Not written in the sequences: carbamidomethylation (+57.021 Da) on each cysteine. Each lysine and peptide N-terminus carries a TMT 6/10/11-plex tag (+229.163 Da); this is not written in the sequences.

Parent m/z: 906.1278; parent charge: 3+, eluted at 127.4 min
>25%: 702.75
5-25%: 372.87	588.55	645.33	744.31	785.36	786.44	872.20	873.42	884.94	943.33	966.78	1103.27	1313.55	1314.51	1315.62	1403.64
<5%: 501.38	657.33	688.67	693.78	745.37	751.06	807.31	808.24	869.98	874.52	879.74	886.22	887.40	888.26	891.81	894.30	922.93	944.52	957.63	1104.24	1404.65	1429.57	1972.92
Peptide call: RDGADGFVQLDPLCASPGAAVGASR 99%
Chemical formula: C112[13C]4H187N34[15N]O38S
Error: +0.5 ppm
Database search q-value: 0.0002
Stretches of unproven order: R1-D2, G3-D5, G6-F7, V8-Q9, L10-D11, P17-R25
What each peak is:
372.87 → b5(2+)
501.38 → b2
588.55 → b9(2+)
657.33 → y14(2+)
702.75 → b11(2+)
744.31 → b5
745.37 → b5 13C
751.06 → b12(2+)
785.36 → y9
786.44 → y9 13C
807.31 → b13(2+)
884.94 → y18(2+)
887.40 → b14(2+)
922.93 → b15(2+)
943.33 → y11
944.52 → y11 13C
966.78 → b16(2+)
1103.27 → y12
1104.24 → y12 13C
1313.55 → y14
1314.51 → y14 13C
1403.64 → b11
1404.65 → b11 13C
1972.92 → y20

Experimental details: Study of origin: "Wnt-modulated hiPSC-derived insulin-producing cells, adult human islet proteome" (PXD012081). The biological source of the sample is Homo sapiens. Conditions of this sample: run type: fraction series; material: hiPSC-derived pancreatic endocrine cells and adult pancreatic islets (mixed in TMT pool); extract: basic pH reversed-phase peptide fraction. Cleavage enzyme: trypsin. Instrument: Orbitrap Fusion, CID. Fragment tolerance: 0.5 m/z.